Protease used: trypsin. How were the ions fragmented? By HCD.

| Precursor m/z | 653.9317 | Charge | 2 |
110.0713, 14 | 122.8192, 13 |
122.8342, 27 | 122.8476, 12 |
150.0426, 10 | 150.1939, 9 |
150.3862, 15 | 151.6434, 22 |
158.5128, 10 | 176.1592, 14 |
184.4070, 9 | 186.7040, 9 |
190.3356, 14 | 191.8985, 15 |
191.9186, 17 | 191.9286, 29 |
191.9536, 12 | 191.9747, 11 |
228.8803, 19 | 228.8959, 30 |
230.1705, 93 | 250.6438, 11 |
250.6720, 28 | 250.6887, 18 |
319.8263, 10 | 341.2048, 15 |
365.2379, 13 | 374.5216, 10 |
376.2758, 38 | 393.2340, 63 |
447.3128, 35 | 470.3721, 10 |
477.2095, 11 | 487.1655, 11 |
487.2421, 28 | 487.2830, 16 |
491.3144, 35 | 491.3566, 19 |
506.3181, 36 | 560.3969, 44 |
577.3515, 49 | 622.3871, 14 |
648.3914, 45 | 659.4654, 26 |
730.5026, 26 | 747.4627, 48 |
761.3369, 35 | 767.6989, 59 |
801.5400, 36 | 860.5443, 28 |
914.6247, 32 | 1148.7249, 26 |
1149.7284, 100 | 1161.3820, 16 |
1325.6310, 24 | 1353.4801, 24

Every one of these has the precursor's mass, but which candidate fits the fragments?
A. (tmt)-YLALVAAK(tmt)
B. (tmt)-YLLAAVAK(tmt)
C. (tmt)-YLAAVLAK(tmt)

(tmt)-YLAAVLAK(tmt), listed as C. The number of matched b and y ions is 9 for A, 7 for B and 13 for C.

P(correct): 99%
Assignments: 230.1705 is tag ion, 393.2340 is b1, 577.3515 is b3, 747.4627 is b5, 648.3914 is b4, 560.3969 is y3, 376.2758 is y1, 801.5400 is y6, 506.3181 is b2, 447.3128 is y2, 914.6247 is y7, 860.5443 is b6, 730.5026 is y5, 659.4654 is y4, 365.2379 is a1